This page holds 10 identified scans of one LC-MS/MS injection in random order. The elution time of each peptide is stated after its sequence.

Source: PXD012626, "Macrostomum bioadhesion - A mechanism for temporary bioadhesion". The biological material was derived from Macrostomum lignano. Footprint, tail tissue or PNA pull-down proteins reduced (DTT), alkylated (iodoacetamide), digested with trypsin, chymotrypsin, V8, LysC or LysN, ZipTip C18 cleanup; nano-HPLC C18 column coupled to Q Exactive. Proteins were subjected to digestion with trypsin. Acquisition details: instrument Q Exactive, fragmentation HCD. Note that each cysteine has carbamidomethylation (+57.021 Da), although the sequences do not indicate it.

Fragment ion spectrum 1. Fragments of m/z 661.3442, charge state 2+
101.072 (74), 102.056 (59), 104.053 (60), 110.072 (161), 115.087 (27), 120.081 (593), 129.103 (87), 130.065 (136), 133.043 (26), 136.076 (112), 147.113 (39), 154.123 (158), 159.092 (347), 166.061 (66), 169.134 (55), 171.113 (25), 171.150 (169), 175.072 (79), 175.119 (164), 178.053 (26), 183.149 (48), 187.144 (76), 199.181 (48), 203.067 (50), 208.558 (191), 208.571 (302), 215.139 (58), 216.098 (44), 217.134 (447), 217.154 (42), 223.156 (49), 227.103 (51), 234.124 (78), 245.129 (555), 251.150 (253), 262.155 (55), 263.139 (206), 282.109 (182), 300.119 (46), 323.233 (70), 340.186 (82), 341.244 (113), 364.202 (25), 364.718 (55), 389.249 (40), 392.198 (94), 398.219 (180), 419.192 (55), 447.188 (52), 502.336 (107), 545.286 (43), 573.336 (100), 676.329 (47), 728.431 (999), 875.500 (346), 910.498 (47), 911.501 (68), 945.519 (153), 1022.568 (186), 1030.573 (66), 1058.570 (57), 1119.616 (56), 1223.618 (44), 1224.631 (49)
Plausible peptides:
- DSPFFPELITR - 99%
Peak identities:
728.431 y6
120.081 Imm-F
875.500 y7
1022.568 y8
282.109 b3-H2O
175.119 y1
502.336 y4
392.198 internal PFF
340.186 internal PEL
175.072 a2
102.056 Imm-E
1119.616 y9
419.192 a4
364.718 y6(2+)
447.188 b4
203.067 b2
300.119 b3
389.249 y3
tR = 55.2 min

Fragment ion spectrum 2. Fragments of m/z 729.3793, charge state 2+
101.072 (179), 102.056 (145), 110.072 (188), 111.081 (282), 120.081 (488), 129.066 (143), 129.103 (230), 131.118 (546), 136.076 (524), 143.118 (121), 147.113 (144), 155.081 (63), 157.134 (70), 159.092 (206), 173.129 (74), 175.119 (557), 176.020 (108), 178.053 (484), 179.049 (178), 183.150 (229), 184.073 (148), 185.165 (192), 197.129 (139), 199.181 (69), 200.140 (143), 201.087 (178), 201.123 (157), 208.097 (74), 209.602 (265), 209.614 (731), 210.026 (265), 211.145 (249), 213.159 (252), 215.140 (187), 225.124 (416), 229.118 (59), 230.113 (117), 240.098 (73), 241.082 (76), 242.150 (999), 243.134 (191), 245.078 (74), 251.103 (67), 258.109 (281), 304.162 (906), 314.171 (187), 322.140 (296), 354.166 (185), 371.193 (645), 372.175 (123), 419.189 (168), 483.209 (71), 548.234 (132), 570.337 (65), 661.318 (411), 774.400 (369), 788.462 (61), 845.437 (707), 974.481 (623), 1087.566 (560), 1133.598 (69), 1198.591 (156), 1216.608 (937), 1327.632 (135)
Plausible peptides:
- IQELEALLEDER - 99%
Peak identities:
242.150 b2
1216.608 y10
304.162 y2
845.437 y7
371.193 b3
974.481 y8
1087.566 y9
175.119 y1
225.124 b2-NH3
661.318 y5
774.400 y6
258.109 internal QE
243.134 internal EL
215.140 internal EL-CO
314.171 internal LEA
354.166 b3-NH3
101.072 Imm-Q
201.087 internal EA
419.189 y3
1198.591 y10-H2O
102.056 Imm-E
1327.632 y11-NH3
548.234 y4
372.175 internal ELE
230.113 internal QE-CO
245.078 internal ED
240.098 internal QE-H2O
tR = 50.5 min

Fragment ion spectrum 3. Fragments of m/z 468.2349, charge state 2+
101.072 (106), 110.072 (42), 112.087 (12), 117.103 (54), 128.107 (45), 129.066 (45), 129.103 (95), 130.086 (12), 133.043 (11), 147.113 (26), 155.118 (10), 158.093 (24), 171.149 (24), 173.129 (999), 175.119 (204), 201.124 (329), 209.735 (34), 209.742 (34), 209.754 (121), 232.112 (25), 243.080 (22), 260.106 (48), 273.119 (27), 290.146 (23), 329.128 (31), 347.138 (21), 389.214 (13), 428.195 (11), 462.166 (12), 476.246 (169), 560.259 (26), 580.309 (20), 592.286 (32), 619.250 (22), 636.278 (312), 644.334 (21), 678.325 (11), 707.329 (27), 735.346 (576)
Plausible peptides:
- TVVCSVDR - 99%
Peak identities:
173.129 a2
735.346 y6
201.124 b2
636.278 y5
175.119 y1
476.246 y4
260.106 internal VC
329.128 internal VCS-H2O
273.119 y2-NH3
232.112 internal VC-CO
158.093 y1-NH3
290.146 y2
619.250 y5-NH3
347.138 internal VCS
389.214 y3
112.087 Imm-R-NH3
462.166 internal CSVD
133.043 Imm-C(cam)
tR = 20.8 min

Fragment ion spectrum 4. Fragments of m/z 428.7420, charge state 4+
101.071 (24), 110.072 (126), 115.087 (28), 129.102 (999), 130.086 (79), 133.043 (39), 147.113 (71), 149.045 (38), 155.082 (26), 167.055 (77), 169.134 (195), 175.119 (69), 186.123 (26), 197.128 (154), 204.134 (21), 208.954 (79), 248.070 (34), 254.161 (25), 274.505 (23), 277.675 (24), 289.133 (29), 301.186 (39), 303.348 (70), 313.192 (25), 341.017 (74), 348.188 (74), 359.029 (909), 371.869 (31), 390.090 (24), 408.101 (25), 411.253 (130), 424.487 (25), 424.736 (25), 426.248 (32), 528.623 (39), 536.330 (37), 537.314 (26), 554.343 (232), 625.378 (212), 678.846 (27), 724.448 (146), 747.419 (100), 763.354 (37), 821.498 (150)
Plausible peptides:
- KKVCSCKPVAPRPGK - 99%
Peak identities:
129.102 b2(2+)
554.343 y5
625.378 y6
169.134 internal PV-CO
197.128 internal PV
821.498 y8
724.448 y7
411.253 y8(2+)
130.086 y1-NH3
147.113 y1
133.043 Imm-C(cam)
301.186 y3
528.623 y14(3+)
763.354 b6
248.070 internal CS
289.133 internal CK
678.846 y12(2+)
537.314 y5-NH3
155.082 internal PG
186.123 y2-H2O
313.192 y6(2+)
408.101 internal CSC
254.161 internal PR
424.487 precursor-NH3(4+)
424.736 precursor-NH3(4+) iso1
390.090 internal CSC-H2O
277.675 y5(2+)
274.505 y8(3+)
204.134 y2
tR = 13.4 min

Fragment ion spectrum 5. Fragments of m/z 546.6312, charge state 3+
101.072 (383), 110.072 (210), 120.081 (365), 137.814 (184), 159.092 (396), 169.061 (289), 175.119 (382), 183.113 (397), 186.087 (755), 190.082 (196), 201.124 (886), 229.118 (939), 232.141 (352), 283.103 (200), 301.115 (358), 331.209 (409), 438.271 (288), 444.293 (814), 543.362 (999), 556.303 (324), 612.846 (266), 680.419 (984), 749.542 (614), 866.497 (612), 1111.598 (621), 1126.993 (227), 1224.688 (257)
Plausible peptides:
- LDGQLGSTWHVIVGR - 99%
Peak identities:
543.362 y5
680.419 y6
229.118 b2
201.124 a2
444.293 y4
186.087 internal GQ
1111.598 y10
866.497 y7
331.209 y3
159.092 Imm-W
101.072 Imm-Q
175.119 y1
301.115 internal DGQ
232.141 y2
556.303 y10(2+)
612.846 y11(2+)
1224.688 y11
110.072 Imm-H
tR = 45.5 min

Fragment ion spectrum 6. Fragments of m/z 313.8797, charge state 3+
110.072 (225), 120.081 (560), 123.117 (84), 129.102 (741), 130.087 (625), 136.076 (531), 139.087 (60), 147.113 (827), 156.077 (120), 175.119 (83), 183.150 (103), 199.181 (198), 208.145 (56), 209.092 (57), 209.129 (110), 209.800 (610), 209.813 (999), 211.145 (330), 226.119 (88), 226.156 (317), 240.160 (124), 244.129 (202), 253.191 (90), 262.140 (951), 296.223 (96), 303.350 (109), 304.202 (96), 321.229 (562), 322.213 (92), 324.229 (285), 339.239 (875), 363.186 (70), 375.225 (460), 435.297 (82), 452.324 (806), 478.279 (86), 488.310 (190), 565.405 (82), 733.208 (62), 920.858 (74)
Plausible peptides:
- KPLLLLDK - 99%
Peak identities:
262.140 y2
339.239 b3
147.113 y1
452.324 b4
129.102 y1-H2O
130.087 y1-NH3
321.229 b3-H2O
375.225 y3
211.145 internal PL
226.156 b2
324.229 internal PLL
244.129 y2-H2O
488.310 y4
209.129 b2-NH3
183.150 internal PL-CO
322.213 b3-NH3
435.297 b4-NH3
565.405 b5
208.145 b2-H2O
tR = 34.3 min

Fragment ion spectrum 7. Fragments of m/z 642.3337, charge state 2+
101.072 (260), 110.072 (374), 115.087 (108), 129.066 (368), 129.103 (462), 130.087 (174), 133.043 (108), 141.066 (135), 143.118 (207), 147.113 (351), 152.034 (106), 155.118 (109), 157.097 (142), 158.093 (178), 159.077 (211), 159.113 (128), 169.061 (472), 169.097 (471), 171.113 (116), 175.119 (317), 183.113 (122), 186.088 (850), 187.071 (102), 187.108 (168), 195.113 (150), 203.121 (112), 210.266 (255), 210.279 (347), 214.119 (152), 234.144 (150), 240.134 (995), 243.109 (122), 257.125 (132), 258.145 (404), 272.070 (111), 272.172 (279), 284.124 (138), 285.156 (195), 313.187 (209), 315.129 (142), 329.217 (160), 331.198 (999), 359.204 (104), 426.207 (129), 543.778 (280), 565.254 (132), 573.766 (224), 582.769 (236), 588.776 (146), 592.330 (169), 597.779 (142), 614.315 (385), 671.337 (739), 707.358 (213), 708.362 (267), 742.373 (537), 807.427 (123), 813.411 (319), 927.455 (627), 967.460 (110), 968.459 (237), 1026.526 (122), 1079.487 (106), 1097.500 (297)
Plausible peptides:
- VSAVNAAGPGEPSK - 99%
Peak identities:
331.198 y3
240.134 b3-H2O
186.088 internal NA
671.337 y7
927.455 y10
742.373 y8
169.061 internal GE-H2O
169.097 b2-H2O
129.103 y1-H2O
258.145 b3
614.315 y6
129.066 internal AG
147.113 y1
813.411 y9
101.072 internal AG-CO
159.077 internal SA
313.187 y3-H2O
143.118 internal AV-CO
285.156 internal AVN
158.093 internal NA-CO
130.087 y1-NH3
187.108 b2
214.119 internal VN
234.144 y2
284.124 internal PGE
141.066 internal SA-H2O
257.125 internal NAA
159.113 a2
1026.526 y11
171.113 internal AV
187.071 internal GE
tR = 21.3 min

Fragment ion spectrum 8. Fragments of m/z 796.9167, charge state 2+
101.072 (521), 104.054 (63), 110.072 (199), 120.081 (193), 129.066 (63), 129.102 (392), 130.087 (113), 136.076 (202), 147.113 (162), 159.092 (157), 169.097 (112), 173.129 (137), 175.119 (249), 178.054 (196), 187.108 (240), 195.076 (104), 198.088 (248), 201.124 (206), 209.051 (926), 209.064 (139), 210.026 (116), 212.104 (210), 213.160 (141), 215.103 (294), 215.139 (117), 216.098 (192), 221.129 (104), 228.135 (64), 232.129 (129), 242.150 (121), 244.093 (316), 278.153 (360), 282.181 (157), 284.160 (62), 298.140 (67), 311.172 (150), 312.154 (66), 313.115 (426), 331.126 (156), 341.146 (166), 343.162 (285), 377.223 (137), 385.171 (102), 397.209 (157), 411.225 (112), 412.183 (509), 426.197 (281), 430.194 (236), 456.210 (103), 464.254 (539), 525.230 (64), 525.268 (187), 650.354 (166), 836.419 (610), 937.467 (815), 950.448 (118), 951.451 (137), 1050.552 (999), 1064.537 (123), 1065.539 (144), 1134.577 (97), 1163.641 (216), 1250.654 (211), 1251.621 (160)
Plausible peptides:
- VDQSILTGESVSVMK - 99%
Peak identities:
1050.552 y10
937.467 y9
836.419 y8
464.254 y4
101.072 Imm-Q
412.183 b4-H2O
313.115 internal DQS-H2O
129.102 y1-H2O
278.153 y2
244.093 internal DQ
215.103 b2
343.162 b3
198.088 internal QS-H2O
187.108 a2
430.194 b4
1163.641 y11
201.124 internal SI
216.098 internal QS
525.268 b5-H2O
650.354 y6
147.113 y1
331.126 internal DQS
173.129 internal SI-CO
377.223 y3
215.139 internal LT
130.087 y1-NH3
104.054 Imm-M
tR = 41.7 min

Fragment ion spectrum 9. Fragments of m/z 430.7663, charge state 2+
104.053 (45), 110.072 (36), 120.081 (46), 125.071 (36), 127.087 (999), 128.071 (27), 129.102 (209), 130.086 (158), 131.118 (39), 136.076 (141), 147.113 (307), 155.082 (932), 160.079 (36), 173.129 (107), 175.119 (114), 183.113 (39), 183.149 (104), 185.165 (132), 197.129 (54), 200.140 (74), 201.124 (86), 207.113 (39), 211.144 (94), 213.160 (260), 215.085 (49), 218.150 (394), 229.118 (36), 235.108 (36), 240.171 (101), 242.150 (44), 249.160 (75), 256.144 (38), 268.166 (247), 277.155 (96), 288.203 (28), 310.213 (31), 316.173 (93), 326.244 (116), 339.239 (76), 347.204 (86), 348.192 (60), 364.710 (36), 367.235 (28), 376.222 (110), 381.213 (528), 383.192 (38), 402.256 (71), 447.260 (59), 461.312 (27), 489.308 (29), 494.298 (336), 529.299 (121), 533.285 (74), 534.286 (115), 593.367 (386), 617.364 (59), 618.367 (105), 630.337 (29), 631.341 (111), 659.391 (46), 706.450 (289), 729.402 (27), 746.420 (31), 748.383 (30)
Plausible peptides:
- GPLVIYAK - 99%
Peak identities:
127.087 a2
155.082 b2
381.213 y3
218.150 y2
593.367 y5
494.298 y4
147.113 y1
706.450 y6
213.160 internal LV
268.166 b3
129.102 y1-H2O
130.086 y1-NH3
136.076 Imm-Y
185.165 internal LV-CO
326.244 internal LVI
376.222 internal VIY
183.149 internal PL-CO
240.171 a3
277.155 internal IY
211.144 internal PL
201.124 y2-NH3
339.239 a4
249.160 internal IY-CO
200.140 y2-H2O
402.256 y7(2+)
348.192 internal IYA
447.260 internal VIYA
207.113 internal YA-CO
235.108 internal YA
310.213 internal PLV
489.308 internal LVIY
367.235 b4
tR = 33.8 min

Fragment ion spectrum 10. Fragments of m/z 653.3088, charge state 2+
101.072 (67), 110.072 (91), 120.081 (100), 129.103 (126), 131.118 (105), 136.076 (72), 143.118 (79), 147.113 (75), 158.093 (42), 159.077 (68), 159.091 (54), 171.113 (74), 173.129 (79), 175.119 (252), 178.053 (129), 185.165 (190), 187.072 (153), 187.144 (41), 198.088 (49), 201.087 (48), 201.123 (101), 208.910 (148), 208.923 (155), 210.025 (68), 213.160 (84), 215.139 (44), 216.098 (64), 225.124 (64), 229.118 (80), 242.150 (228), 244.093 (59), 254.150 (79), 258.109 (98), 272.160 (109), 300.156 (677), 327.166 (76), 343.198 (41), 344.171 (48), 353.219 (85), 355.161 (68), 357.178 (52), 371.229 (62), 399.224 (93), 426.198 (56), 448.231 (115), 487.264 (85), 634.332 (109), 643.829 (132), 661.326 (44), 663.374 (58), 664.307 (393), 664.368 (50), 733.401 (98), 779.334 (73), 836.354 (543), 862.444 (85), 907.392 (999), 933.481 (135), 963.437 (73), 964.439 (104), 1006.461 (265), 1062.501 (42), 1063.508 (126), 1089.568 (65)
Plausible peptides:
- ADLVAGDSESWR - 99%
Peak identities:
907.392 y8
300.156 b3
836.354 y7
664.307 y5
1006.461 y9
175.119 y1
185.165 internal LV-CO
187.072 b2
448.231 y3
272.160 a3
201.123 internal DL-CO
399.224 b4
213.160 internal LV
229.118 internal DL
143.118 internal VA-CO
171.113 internal VA
779.334 y6
159.077 a2
371.229 a4
244.093 internal AGD
159.091 Imm-W
344.171 y2-NH3
158.093 y1-NH3
Probably co-isolated: QSGVAEVFGPGTR (2+, m/z 652.83): b2 216.098, y5 487.264, y6 634.332, y7 733.401, y8 862.444, y9 933.481, y11 1089.568
tR = 35.1 min